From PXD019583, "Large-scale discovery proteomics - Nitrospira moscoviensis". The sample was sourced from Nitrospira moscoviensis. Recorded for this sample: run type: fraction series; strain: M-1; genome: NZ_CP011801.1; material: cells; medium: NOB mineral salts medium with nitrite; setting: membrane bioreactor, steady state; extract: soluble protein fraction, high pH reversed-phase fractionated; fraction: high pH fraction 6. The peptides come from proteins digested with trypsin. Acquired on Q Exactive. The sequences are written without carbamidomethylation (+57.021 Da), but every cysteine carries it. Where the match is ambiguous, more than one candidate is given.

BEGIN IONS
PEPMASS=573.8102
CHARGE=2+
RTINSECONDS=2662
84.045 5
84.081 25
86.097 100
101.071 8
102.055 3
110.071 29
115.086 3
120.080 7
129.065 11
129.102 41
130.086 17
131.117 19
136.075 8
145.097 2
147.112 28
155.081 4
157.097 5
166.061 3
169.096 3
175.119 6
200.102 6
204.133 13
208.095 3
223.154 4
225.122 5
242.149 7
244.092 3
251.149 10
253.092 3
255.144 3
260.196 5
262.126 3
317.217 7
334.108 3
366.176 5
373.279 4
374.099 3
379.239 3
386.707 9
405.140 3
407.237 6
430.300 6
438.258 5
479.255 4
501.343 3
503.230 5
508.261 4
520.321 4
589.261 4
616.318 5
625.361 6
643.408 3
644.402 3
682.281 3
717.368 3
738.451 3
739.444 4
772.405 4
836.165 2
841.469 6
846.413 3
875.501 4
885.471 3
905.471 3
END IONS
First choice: LQDM(ox)AAALLGK [secure]
Modified residues: oxidation on M4; Chemical formula: C49H87N13O16S; Matched intensity: 54%; Species: Nitrospira moscoviensis
Fragment assignments:
* 84.05 = immonium Q-NH3
* 84.08 = immonium K-NH3
* 86.10 = immonium L/I
* 101.07 = immonium Q
* 129.10 = y1-H2O
* 130.09 = y1-NH3
* 147.11 = y1
* 204.13 = y2
* 225.12 = b2-NH3
* 242.15 = b2
* 317.22 = y3
* 405.14 = int. DM(ox)AA
* 430.30 = y4
* 501.34 = y5
* 508.26 = y10-H2O++
* 643.41 = y7
* 841.47 = y9-CH4SO
* 905.47 = y9
Apparently also in the isolation window: GVIHLHDLLK [z=2] - b2 157.10, y2 260.20, y3 373.28, b4 407.24, b5 520.32, y5 625.36, y6 738.45, b7 772.41, y7 875.50